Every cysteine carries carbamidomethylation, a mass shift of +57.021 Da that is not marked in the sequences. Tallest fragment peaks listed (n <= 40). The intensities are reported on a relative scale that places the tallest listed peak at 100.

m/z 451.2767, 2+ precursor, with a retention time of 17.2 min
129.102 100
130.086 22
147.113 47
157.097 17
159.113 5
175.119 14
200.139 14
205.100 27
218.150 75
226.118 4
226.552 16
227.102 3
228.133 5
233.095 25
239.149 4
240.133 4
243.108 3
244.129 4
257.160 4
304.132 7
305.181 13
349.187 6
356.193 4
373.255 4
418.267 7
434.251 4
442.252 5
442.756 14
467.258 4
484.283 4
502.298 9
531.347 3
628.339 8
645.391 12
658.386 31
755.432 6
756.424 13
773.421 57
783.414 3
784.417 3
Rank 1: KQNILSAK - 0.99
Theoretical neutral mass: 900.5393 Da
Intensity explained: 57%
Bond coverage: 6 of 7
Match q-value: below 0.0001
Protein: Phosphate-binding protein (Ferpe_1794, H9UEA4)
Location: 218-225
Species: Fervidobacterium pennivorans
Specificity: one end was not made by the enzyme
Order not fixed by the main ion series: K1-Q2
Annotated peaks:
y(1)-H2O	129.102
y(1)-NH3	130.086
y(1)	147.113
y(2)-H2O	200.139
y(2)	218.150
b(2)-H2O	239.149
b(2)-NH3	240.133
b(2)	257.160
y(3)	305.181
internal QNI	356.193
y(4)	418.267
precursor-NH3^2+	442.756
b(4)-NH3	467.258
b(4)	484.283
y(5)	531.347
y(6)	645.391
b(7)	755.432
y(7)-NH3	756.424

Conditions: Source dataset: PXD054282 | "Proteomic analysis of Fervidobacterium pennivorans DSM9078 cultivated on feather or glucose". This one is from Fervidobacterium pennivorans DSM 9078. The sample: strain: DSM 9078; genome: CP003260. The proteins had been digested by trypsin. Tandem mass spectra were obtained on Orbitrap Exploris 480.